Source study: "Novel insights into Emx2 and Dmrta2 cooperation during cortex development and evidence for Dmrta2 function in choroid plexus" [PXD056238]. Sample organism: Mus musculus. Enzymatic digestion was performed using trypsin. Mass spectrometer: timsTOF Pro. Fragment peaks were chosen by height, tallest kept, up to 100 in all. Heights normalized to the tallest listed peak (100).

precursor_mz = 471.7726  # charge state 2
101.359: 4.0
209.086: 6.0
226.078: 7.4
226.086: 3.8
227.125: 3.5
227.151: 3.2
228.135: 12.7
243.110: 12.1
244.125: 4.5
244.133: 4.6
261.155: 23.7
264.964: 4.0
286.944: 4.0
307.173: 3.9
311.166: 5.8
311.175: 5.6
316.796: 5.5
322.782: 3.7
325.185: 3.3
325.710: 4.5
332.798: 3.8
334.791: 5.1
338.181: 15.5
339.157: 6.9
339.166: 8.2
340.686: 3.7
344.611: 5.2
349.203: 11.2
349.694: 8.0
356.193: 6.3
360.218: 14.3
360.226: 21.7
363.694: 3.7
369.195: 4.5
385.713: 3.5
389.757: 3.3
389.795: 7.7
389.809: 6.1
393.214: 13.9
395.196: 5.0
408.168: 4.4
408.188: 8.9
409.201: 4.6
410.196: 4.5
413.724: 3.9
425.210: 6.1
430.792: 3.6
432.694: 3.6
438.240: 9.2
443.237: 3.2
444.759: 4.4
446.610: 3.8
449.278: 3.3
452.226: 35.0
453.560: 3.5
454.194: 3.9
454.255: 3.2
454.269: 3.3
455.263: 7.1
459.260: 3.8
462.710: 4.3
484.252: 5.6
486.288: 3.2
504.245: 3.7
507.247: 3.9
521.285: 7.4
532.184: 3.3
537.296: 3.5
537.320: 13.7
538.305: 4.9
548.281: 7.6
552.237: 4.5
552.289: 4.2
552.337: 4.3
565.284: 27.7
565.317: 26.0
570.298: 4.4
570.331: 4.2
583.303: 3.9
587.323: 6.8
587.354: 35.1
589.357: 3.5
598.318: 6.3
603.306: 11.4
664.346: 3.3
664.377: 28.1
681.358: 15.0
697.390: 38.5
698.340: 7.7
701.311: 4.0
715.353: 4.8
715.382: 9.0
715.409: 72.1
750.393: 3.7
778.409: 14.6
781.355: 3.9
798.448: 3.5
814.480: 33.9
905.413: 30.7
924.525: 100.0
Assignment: QVQNLVNK [probable, 95%]
Mods: none; Calculated mass: 941.5294 Da; Precursor mass error: +1.3 ppm; Matched intensity: 35%; Cleavages seen: 5 of 7; Protein's organism: Mus musculus
Peak identities: y6 = 715.409 | y5 = 587.354 | b4-H2O = 452.226 | y7 = 814.480 | b6-H2O = 664.377 | b5-H2O = 565.317 | y2 = 261.155 | y3 = 360.226 | b3-H2O = 338.181 | b2 = 228.135 | b3-NH3 = 339.166 | y6-NH3(2+) = 349.694 | int VQNL = 455.263 | b3 = 356.193 | y2-NH3 = 244.133 | y5-NH3 = 570.331